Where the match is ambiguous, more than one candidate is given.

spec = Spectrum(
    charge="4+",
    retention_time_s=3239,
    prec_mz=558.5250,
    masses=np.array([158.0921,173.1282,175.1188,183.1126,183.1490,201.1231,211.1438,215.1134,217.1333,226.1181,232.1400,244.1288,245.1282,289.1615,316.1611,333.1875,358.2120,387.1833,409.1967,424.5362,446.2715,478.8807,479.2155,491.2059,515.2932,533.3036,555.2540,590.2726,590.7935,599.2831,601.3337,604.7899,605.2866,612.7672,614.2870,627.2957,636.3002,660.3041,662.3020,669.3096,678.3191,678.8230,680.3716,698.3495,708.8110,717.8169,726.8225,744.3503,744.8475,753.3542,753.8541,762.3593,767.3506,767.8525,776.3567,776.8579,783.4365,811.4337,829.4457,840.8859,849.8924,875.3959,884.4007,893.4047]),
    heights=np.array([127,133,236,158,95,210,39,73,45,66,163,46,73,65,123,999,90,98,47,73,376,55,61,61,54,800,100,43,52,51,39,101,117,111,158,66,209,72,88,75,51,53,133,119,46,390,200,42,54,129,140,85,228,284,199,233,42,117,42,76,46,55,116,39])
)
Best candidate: no reliable match

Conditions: Recorded for this sample: organism: SEM1b microbial consortium (Ruminiclostridium thermocellum, Coprothermobacter proteolyticus, Methanothermobacter thermautotrophicus and others); material: cells from culture; medium: spruce cellulose medium; time: 13 h. Enzymatic digestion was performed using trypsin. The instrument was Q Exactive, and the fragmentation method was HCD.